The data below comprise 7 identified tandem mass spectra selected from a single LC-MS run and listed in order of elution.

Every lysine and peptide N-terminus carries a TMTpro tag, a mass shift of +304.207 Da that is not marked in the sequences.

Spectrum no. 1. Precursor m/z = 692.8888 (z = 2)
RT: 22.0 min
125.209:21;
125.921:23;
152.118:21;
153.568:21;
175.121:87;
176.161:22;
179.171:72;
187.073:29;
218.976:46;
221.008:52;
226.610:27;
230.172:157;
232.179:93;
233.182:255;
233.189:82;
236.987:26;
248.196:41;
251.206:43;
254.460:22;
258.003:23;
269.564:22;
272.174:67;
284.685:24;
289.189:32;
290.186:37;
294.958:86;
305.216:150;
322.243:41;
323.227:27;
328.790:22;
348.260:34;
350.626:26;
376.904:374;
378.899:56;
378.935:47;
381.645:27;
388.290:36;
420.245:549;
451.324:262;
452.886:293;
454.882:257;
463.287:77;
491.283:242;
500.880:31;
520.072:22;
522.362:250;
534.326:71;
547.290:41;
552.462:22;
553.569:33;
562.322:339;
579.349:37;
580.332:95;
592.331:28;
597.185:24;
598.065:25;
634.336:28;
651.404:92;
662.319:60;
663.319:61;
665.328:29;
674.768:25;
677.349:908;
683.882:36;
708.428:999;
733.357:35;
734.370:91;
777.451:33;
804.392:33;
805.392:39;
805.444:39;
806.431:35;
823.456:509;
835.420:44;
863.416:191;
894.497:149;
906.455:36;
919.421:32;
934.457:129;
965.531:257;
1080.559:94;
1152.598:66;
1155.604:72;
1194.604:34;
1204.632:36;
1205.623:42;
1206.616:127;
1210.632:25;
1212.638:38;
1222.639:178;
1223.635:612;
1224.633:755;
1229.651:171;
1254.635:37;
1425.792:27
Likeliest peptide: DAADGEAK
Certainty: firm, 99%
Protein: Brain acid soluble protein 1 (Basp1, Q91XV3); Position in protein: 61-68
Annotated peaks: 187.073: int. AD, 305.216: cleaved tag, 420.245: b1, 451.324: y1, 463.287: a2, 491.283: b2, 522.362: y2, 534.326: a3, 562.322: b3, 651.404: y3, 677.349: b4, 683.882: parent-H2O++, 708.428: y4, 734.370: b5, 805.444: y5-H2O, 806.431: y5-NH3, 823.456: y5, 835.420: a6, 863.416: b6, 894.497: y6, 906.455: a7, 934.457: b7, 965.531: y7

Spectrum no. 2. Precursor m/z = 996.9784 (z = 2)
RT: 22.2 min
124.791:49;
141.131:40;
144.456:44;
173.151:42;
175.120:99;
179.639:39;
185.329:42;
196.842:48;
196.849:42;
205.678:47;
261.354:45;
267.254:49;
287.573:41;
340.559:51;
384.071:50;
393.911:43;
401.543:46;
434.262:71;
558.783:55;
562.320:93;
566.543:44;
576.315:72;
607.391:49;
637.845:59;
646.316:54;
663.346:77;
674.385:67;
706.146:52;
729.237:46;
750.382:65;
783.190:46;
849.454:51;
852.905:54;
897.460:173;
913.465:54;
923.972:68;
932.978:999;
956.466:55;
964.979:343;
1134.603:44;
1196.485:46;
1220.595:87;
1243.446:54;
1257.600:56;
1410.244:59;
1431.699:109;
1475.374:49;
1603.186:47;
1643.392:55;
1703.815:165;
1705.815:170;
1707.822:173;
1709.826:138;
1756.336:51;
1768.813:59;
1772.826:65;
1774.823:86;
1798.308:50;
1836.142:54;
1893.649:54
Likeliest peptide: EQM(+15.99)M(+15.99)NSSVSSGSGSLR
Certainty: good, 90%
Protein: Disks large homolog 1 (Dlg1, Q811D0); Position in protein: 562-577
Annotated peaks: 175.120: y1, 434.262: b1, 562.320: b2, 576.315: y6, 646.316: y7-NH3, 663.346: y7, 750.382: y8, 849.454: y9, 964.979: parent-CH4SO++, 1220.595: y13-CH4SO

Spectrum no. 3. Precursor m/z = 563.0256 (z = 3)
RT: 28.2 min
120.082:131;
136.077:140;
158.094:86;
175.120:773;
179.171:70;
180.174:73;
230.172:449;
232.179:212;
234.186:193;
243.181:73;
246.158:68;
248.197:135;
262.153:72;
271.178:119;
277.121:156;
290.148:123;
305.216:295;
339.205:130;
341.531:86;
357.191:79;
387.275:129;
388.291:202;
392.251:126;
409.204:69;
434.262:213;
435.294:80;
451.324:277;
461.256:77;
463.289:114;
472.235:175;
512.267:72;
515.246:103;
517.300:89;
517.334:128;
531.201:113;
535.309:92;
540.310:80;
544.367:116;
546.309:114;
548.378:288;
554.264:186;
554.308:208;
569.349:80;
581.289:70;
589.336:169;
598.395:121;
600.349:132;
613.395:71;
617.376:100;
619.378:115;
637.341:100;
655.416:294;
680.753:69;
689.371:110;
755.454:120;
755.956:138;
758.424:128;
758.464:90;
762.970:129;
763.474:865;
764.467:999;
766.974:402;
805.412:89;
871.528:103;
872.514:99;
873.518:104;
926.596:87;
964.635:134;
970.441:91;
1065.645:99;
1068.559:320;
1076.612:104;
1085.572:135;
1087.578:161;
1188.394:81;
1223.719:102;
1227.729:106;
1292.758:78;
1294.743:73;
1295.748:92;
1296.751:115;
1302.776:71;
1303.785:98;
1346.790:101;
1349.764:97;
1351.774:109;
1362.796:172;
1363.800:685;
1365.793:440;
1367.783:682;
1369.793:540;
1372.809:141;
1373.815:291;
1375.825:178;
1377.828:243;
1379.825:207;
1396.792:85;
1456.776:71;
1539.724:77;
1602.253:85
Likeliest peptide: SAHKGFK
Certainty: good, 90%
Annotated peaks: 120.082: immonium F, 305.216: cleaved tag, 392.251: b1, 435.294: a2, 451.324: y1, 463.289: b2, 544.367: y4++, 598.395: y2, 600.349: b3, 655.416: y3

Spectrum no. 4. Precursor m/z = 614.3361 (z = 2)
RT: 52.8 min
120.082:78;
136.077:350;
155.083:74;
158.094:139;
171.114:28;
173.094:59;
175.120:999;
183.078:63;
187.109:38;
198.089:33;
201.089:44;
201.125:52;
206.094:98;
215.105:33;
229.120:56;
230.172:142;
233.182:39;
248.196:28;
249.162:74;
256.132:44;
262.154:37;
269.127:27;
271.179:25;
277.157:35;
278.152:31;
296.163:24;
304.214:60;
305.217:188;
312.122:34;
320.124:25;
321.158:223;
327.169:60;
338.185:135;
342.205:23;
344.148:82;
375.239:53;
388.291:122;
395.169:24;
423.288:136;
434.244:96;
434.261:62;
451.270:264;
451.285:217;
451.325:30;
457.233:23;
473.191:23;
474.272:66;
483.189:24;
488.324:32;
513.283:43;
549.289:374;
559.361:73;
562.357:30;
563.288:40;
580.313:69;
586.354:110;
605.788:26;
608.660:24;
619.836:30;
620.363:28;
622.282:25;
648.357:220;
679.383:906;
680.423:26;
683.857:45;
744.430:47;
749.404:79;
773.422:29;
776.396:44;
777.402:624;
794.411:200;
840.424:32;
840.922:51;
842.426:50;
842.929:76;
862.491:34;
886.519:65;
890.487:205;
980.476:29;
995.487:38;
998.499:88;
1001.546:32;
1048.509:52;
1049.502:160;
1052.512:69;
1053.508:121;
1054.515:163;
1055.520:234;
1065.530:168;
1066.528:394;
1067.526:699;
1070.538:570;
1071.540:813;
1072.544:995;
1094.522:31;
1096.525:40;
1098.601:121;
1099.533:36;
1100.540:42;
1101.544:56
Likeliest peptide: EDVELYR
Certainty: firm, 99%
Protein: Apolipoprotein A-I (Apoa1, Q00623); Position in protein: 133-139
Annotated peaks: 136.077: immonium Y, 158.094: y1-NH3, 175.120: y1, 305.217: cleaved tag, 321.158: y2-NH3, 338.185: y2, 342.205: int. VEL, 344.148: int. DVE, 434.244: y3-NH3, 434.261: b1, 451.270: y3, 457.233: int. DVEL, 549.289: b2, 563.288: y4-NH3, 580.313: y4, 620.363: a3, 648.357: b3, 679.383: y5, 749.404: a4, 776.396: y6-H2O, 777.402: b4, 794.411: y6, 862.491: a5, 890.487: b5

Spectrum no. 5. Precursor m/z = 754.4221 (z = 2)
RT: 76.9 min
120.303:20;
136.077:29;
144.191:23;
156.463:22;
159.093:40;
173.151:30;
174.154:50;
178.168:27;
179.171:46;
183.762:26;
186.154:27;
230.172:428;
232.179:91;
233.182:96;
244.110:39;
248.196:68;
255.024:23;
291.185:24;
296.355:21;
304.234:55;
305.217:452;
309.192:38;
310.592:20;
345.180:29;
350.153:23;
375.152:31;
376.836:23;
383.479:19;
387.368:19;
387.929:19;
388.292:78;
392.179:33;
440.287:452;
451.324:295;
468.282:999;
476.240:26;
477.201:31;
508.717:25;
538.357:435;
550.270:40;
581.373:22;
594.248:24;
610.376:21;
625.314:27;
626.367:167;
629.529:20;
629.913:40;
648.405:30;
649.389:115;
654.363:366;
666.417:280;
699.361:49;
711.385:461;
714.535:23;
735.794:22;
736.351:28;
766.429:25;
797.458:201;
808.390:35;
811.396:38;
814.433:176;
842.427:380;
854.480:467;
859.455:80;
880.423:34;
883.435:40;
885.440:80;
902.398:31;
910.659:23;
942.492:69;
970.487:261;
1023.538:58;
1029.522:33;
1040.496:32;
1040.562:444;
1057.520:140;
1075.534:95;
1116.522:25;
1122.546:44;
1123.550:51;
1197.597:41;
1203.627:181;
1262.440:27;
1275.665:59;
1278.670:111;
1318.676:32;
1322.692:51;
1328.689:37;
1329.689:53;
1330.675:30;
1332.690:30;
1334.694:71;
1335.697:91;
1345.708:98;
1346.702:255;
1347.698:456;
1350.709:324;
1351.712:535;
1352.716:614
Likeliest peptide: YWGMQSK
Certainty: firm, 99%
Protein: Membrane-associated phosphatidylinositol transfer protein 2 (Pitpnm2, Q6ZPQ6); Position in protein: 200-206
Annotated peaks: 136.077: immonium Y, 159.093: immonium W, 244.110: int. WG, 305.217: cleaved tag, 375.152: int. WGM, 440.287: a1, 451.324: y1, 468.282: b1, 538.357: y2, 626.367: a2, 648.405: y3-H2O, 649.389: y3-NH3, 654.363: b2, 666.417: y3, 711.385: b3, 797.458: y4, 814.433: a4, 842.427: b4, 854.480: y5, 942.492: a5, 970.487: b5, 1023.538: y6-NH3, 1029.522: a6, 1040.496: b6-NH3, 1040.562: y6, 1057.520: b6

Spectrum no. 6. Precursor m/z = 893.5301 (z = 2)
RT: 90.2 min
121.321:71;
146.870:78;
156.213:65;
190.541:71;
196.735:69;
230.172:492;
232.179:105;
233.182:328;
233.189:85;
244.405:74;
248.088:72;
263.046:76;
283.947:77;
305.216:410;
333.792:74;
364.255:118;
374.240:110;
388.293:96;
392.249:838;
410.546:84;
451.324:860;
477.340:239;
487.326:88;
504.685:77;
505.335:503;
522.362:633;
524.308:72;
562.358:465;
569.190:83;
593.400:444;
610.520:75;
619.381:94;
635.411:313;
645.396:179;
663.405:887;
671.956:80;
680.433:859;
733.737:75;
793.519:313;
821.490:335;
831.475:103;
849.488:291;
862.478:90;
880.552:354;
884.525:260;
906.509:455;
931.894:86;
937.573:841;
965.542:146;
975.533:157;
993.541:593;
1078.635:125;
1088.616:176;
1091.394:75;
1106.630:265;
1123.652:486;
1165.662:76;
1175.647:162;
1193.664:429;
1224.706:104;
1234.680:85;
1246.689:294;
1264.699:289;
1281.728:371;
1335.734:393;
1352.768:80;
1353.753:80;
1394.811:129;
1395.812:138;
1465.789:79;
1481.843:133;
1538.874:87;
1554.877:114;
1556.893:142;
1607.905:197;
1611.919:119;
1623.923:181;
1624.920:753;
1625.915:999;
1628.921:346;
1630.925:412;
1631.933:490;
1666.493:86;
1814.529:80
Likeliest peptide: SLGTWGSLSAAK
Certainty: firm, 99%
Protein: G protein-regulated inducer of neurite outgrowth 1 (Gprin1, Q3UNH4); Position in protein: 440-451
Annotated peaks: 305.216: cleaved tag, 364.255: a1, 392.249: b1, 451.324: y1, 477.340: a2, 487.326: b2-H2O, 505.335: b2, 522.362: y2, 562.358: b3, 593.400: y3, 635.411: a4, 645.396: b4-H2O, 663.405: b4, 680.433: y4, 793.519: y5, 821.490: a5, 831.475: b5-H2O, 849.488: b5, 880.552: y6, 884.525: parent-H2O++, 906.509: b6, 937.573: y7, 965.542: a7, 975.533: b7-H2O, 993.541: b7, 1078.635: a8, 1088.616: b8-H2O, 1106.630: b8, 1123.652: y8, 1165.662: a9, 1175.647: b9-H2O, 1193.664: b9, 1224.706: y9, 1246.689: b10-H2O, 1264.699: b10, 1281.728: y10, 1335.734: b11, 1394.811: y11, 1395.812: y11 iso1

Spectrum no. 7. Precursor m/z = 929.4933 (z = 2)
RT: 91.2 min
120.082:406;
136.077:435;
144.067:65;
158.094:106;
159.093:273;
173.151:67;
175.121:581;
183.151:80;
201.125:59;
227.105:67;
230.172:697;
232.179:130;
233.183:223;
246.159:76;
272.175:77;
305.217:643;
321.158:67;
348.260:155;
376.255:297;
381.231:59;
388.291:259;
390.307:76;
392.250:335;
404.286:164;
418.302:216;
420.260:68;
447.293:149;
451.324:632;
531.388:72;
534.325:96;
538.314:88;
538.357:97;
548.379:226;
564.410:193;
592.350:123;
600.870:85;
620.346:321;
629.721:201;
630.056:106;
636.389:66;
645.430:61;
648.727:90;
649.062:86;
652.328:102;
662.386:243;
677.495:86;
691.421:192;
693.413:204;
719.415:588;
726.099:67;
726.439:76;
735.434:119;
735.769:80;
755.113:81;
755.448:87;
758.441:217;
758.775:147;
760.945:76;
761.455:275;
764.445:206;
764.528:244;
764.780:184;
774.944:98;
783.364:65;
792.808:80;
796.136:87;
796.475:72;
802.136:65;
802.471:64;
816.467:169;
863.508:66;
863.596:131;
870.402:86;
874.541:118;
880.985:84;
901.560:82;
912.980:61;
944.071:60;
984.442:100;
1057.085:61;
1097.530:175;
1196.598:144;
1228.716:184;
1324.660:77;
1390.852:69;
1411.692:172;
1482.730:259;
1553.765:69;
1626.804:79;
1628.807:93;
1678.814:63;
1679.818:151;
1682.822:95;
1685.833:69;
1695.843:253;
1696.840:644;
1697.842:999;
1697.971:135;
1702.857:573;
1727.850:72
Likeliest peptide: AASQVLNSMWQYR
Certainty: firm, 99%
Protein: Catenin delta-2 (Ctnnd2, O35927); Position in protein: 1030-1042
Annotated peaks: 136.077: immonium Y, 158.094: y1-NH3, 159.093: immonium W, 175.121: y1, 305.217: cleaved tag, 321.158: y2-NH3, 348.260: a1, 376.255: b1, 447.293: b2, 534.325: b3, 652.328: y4, 662.386: b4, 761.455: b5, 783.364: y5, 870.402: y6, 874.541: b6, 984.442: y7, 1097.530: y8, 1196.598: y9, 1324.660: y10, 1411.692: y11, 1482.730: y12

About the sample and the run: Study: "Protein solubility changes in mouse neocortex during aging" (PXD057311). Sampled organism(s): Mus musculus. The study examines how protein solubility changes in mouse neocortex during aging, profiling the insoluble proteome (insolubilome) as a readout of proteostasis. Neocortex tissue fractions from mice of different ages were labelled with 18-plex TMT, pooled and fractionated, so every run contains all conditions. Conditions of this sample: run type: fraction series; material: neocortex; fraction: basic pH fraction 30. Peptides were produced with trypsin as the protease. For these measurements the instrument was Orbitrap Exploris 480 and fragmentation was done by HCD.